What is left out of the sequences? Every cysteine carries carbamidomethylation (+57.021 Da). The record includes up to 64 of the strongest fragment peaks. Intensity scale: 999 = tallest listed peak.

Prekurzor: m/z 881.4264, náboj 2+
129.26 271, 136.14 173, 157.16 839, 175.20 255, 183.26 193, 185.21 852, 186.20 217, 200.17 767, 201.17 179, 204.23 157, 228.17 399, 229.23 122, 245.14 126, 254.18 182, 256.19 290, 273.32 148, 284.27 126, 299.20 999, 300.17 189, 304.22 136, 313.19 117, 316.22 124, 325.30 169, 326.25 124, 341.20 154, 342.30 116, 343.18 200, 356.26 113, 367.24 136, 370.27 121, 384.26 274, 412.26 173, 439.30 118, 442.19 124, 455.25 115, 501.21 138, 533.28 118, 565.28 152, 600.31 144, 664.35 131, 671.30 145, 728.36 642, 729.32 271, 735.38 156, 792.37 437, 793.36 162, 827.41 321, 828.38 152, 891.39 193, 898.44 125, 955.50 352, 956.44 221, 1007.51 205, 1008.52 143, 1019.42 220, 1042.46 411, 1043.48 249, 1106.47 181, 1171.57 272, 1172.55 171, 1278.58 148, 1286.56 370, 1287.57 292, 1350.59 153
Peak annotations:
m/z 175.20: y1
m/z 304.22: y2
m/z 565.28: y4
m/z 664.35: y5
m/z 735.38: y6
m/z 792.37: y7
m/z 891.39: y8
m/z 1019.42: y10
m/z 1106.47: y11
m/z 1350.59: y13
m/z 185.21: b2
m/z 299.20: b3
m/z 412.26: b4
m/z 157.16: a2
m/z 384.26: a4
m/z 793.36: y7 M+1
Leading candidate: AINIDESGAVGAVNM[+15.9949]ER - very high
Mods: oxidation on M15 | Intensity explained: 34% | Protein match: Hydrogenase-1 large chain (hyaB, P0ACD8) | Peptide ends: one end was not made by the enzyme | Residues whose order the peaks leave open: A1-I2, D5-E6, G8-A9, N14-M15

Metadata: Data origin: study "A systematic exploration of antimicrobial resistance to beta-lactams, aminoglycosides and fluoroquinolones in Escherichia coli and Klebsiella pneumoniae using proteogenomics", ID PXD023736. The sample derives from Escherichia coli. Sample conditions: material: cell pellet; medium: Mueller-Hinton II broth; time: overnight culture. The digesting enzyme was trypsin. MS/MS on Orbitrap Fusion Lumos, fragmentation by HCD. Fragment masses are of low resolution, good to about 0.5 m/z.